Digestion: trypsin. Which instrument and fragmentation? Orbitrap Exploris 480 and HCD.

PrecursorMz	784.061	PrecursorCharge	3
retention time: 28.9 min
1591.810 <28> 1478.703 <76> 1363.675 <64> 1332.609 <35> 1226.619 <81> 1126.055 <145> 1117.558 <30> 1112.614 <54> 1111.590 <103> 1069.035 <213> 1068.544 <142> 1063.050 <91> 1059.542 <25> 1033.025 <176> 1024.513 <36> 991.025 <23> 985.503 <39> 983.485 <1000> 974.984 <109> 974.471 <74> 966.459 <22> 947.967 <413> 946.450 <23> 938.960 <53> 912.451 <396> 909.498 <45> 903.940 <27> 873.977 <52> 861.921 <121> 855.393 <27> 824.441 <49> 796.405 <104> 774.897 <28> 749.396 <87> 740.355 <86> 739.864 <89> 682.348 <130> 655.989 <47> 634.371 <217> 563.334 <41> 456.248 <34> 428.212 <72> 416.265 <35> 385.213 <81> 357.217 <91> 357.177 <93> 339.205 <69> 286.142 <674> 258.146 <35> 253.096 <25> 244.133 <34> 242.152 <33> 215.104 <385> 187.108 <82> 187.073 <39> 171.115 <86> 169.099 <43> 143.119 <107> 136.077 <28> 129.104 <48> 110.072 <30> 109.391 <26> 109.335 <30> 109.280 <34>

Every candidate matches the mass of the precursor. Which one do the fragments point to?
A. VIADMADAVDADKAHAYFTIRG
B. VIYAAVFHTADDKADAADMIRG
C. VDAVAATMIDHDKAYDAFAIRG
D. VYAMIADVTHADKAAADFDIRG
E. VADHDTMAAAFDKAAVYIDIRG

Choose C, VDAVAATMIDHDKAYDAFAIRG.

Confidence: secure, 99%
Peak annotations:
imm H	110.07
imm Y	136.08
internal AV-CO	143.12
internal AV	171.12
internal DA	187.07
a2	187.11
b2	215.10
internal AVA	242.15
internal DK	244.13
internal DH	253.10
a3	258.15
b3	286.14
internal DAVA	357.18
a4	357.22
b4	385.21
y4	416.27
b5	456.25
y5	563.33
y6	634.37
y12^2+	682.35
y13^2+	739.86
y7	749.40
y14^2+	796.41
y15^2+	861.92
y16-NH3^2+	903.94
y8	912.45
y17-H2O^2+	938.96
y17^2+	947.97
y9-NH3	966.46
y18-H2O^2+	974.47
y18-NH3^2+	974.98
y9	983.49
y19-NH3^2+	1024.51
y19^2+	1033.03
y20-H2O^2+	1059.54
y20^2+	1068.54
y10	1111.59
y21-NH3^2+	1117.56
y21^2+	1126.06
y11	1226.62
y12	1363.68
y13	1478.70
y14	1591.81